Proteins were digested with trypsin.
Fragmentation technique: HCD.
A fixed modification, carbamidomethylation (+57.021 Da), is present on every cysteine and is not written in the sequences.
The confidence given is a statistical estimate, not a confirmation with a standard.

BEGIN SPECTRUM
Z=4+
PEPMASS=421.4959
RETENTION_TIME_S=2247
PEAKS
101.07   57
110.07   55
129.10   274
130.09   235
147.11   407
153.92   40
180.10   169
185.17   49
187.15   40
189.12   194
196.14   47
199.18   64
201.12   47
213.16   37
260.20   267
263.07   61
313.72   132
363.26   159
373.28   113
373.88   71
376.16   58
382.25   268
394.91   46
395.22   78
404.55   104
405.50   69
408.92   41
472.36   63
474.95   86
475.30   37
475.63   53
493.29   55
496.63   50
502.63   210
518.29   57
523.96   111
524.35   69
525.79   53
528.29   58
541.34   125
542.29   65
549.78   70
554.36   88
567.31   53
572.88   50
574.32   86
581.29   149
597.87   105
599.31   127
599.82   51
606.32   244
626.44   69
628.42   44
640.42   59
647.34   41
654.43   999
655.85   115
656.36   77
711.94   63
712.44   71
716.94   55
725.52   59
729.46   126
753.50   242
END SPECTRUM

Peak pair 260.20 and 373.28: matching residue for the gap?
The difference is 113.08, which corresponds to leucine or isoleucine (L/I), residue mass 113.08.

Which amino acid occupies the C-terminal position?
K, lysine.

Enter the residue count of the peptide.
14 residues in total.

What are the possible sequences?
LM[+15.9949]DLSHRTLQVLIK - 99%

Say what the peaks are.
147.11 -> y1; 260.20 -> y2; 373.28 -> y3; 187.15 -> y3 2+; 472.36 -> y4; 554.36 -> y9 2+; 597.87 -> y10 2+; 474.95 -> y12 3+; 523.96 -> y13 3+; 376.16 -> b3; 542.29 -> b9 2+; 606.32 -> b10 2+; 404.55 -> b10 3+; 655.85 -> b11 2+; 129.10 -> y1-H2O; 130.09 -> y1-NH3; 647.34 -> b11-NH3 2+; 405.50 -> precursor-CH4SO 4+; 395.22 -> internal HRT; 101.07 -> Q immonium; 110.07 -> H immonium

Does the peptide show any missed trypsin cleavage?
1 in total, after R7.

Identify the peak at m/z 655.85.
That peak, m/z 655.85, is b11 2+: the first 11 residues (LMDLSHRTLQV), charge 2+.